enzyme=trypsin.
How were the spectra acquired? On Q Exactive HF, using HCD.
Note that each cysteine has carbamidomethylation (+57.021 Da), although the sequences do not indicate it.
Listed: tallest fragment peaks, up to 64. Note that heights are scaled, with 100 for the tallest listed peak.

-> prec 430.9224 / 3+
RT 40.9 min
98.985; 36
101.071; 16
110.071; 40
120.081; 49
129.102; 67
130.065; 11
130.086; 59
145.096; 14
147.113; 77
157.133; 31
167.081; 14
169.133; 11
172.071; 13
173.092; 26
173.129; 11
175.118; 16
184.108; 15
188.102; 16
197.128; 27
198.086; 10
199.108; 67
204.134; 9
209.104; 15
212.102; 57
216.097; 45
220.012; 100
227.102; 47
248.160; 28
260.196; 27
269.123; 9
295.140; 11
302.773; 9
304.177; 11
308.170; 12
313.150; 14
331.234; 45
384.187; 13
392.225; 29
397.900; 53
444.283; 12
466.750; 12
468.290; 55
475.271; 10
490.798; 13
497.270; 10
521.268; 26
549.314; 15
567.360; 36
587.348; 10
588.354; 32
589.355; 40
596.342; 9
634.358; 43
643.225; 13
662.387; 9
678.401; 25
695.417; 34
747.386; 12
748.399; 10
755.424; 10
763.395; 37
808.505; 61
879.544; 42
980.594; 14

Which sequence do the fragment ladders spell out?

The precursor is at m/z 430.9224, its charge is 3+, and its neutral mass is 1289.745 Da.

y fragments, read from the C-terminus, starting with one water and one proton (19.018):
y1 147.113: +128.095 = K
y2 260.196: +113.083 = L/I
y3 331.234: +71.038 = A
y4 468.290: +137.056 = H
y5 567.360: +99.070 = V
y6 695.417: +128.057 = Q
y7 808.505: +113.088 = L/I
y8 879.544: +71.039 = A
y9 980.594: +101.050 = T
Step from the last y ion to MH+: 310.16 = unidentified residues

b series, read from the N-terminus, beginning at a proton (1.007):
b2 197.128: +196.121 = a gap, perhaps P + V
b? 596.342: +399.214 = unidentified residues

Across the two ladders, b 197.128 to the complement of y 980.594: 114.04 = N

Putting the steps together: <gap 196.121>NTALQVHALK. This is not a full sequence. Any L could be I.

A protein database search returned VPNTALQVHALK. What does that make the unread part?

The gap of 196.121 is VP, calculated 196.121.
The peptide's calculated mass is 1289.746 Da.

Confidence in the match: very high
Peaks accounted for:
* 101.07 = immonium Q
* 110.07 = immonium H
* 129.10 = y1-H2O
* 130.09 = y1-NH3
* 147.11 = y1
* 169.13 = a2
* 197.13 = b2
* 260.20 = y2
* 295.14 = int. PNT-H2O
* 308.17 = int. VHA
* 313.15 = int. PNT
* 331.23 = y3
* 384.19 = int. PNTA
* 397.90 = y11+++
* 468.29 = y4
* 490.80 = y9++
* 497.27 = int. PNTAL
* 567.36 = y5
* 596.34 = b6
* 678.40 = y6-NH3
* 695.42 = y6
* 808.51 = y7
* 879.54 = y8
* 980.59 = y9